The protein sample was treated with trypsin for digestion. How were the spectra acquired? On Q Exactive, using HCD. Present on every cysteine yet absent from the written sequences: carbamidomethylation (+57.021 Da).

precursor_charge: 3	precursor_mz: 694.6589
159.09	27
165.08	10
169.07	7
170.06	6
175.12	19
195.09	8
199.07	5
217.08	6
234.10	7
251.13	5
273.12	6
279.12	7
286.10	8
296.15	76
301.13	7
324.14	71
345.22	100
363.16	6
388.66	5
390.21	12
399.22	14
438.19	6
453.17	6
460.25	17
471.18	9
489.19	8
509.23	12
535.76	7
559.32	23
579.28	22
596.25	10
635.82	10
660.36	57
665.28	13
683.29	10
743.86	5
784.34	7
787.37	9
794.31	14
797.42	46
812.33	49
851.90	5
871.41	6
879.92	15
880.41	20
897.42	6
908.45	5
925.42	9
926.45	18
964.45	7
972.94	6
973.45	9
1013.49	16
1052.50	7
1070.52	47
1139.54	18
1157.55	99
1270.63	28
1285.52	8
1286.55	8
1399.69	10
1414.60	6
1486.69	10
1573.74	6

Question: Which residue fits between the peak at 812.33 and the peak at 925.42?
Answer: Gap 113.09: leucine or isoleucine (L/I), residue mass 113.08.

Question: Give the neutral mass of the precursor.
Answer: A neutral mass of 2080.955 Da follows from (m/z − 1.00728) × 3.

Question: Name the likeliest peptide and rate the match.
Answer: HWGGASSEISGSEHTVDGIR
How sure: 99%

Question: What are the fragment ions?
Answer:
m/z 175.12: y(1)
m/z 345.22: y(3)
m/z 460.25: y(4)
m/z 559.32: y(5)
m/z 660.36: y(6)
m/z 797.42: y(7)
m/z 399.22: y(7)++
m/z 1013.49: y(9)
m/z 1070.52: y(10)
m/z 535.76: y(10)++
m/z 1157.55: y(11)
m/z 579.28: y(11)++
m/z 1270.63: y(12)
m/z 635.82: y(12)++
m/z 1486.69: y(14)
m/z 743.86: y(14)++
m/z 1573.74: y(15)
m/z 787.37: y(15)++
m/z 879.92: y(18)++
m/z 972.94: y(19)++
m/z 324.14: b(2)
m/z 438.19: b(4)
m/z 509.23: b(5)
m/z 596.25: b(6)
m/z 683.29: b(7)
m/z 812.33: b(8)
m/z 925.42: b(9)
m/z 390.21: y(7)-H2O++
m/z 908.45: y(8)-H2O
m/z 1139.54: y(11)-H2O
m/z 363.16: b(3)-H2O
m/z 665.28: b(7)-H2O
m/z 794.31: b(8)-H2O
m/z 296.15: a(2)
m/z 784.34: a(8)
m/z 897.42: a(9)
m/z 199.07: int(SE-H2O)
m/z 217.08: int(SE)
m/z 273.12: int(GGAS)
m/z 301.13: int(WGG)
m/z 159.09: imm. W
m/z 880.41: y(18)++ M+1
m/z 973.45: y(19)++ M+1

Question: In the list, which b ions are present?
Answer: b2, b4, b5, b6, b7, b8 and b9.

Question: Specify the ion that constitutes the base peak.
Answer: Ion: y(3). m/z: 345.22. Corresponds to the last 3 residues (GIR), charge 1+.

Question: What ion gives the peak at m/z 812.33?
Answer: At m/z 812.33: b(8), corresponding to the first 8 residues (HWGGASSE), charge 1+.

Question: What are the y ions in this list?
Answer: y1, y3, y4, y5, y6, y7, y9, y10, y11, y12, y14, y15, y18 and y19.